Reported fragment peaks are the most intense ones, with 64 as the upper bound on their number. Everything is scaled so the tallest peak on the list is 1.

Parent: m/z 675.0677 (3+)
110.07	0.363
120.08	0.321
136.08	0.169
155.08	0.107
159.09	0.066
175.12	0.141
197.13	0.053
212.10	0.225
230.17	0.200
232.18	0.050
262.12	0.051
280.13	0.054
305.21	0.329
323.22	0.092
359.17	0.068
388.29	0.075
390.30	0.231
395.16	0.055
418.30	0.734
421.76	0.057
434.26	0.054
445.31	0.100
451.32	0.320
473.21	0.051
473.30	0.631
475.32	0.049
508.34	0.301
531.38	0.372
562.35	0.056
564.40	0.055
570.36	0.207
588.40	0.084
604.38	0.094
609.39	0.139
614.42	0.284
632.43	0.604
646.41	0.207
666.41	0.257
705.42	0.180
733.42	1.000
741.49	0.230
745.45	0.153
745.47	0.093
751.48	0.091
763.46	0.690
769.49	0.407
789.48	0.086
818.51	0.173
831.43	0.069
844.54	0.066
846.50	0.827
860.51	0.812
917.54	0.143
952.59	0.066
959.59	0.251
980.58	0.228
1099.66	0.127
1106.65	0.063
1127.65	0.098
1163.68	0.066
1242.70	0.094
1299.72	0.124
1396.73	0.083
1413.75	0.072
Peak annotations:
451.32	y1
508.34	y2
609.39	y3
666.41	y4
763.46	y5
860.51	y6
917.54	y7
473.30	b2
570.36	b3
733.42	b4
846.50	b5
959.59	b6
1106.65	b7
1163.68	b8
745.45	y5-H2O
421.76	y6-H2O 2+
445.31	a2
705.42	a4
818.51	a5
155.08	int GP
120.08	Imm-F
136.08	Imm-Y
305.21	whole tag
Best candidate: (+304.21)-PAPYIIFGPPGTGK(+304.21)
Probability: 0.99
Could also be: n/a
Modifications: a TMTpro tag on the N-terminus and a TMTpro tag on K14 | Calculated mass: 2022.1799 Da | Intensity explained: 54% | Measured neutral mass: 2022.181 Da

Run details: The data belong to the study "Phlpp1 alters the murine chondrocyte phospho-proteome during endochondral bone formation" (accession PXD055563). Sampled organism(s): Mus musculus. Recorded for this sample: material: chondrocytes; extract: total protein (unenriched); fraction: 12. The digest was prepared with trypsin. Mass spectrometer: Orbitrap Fusion Lumos.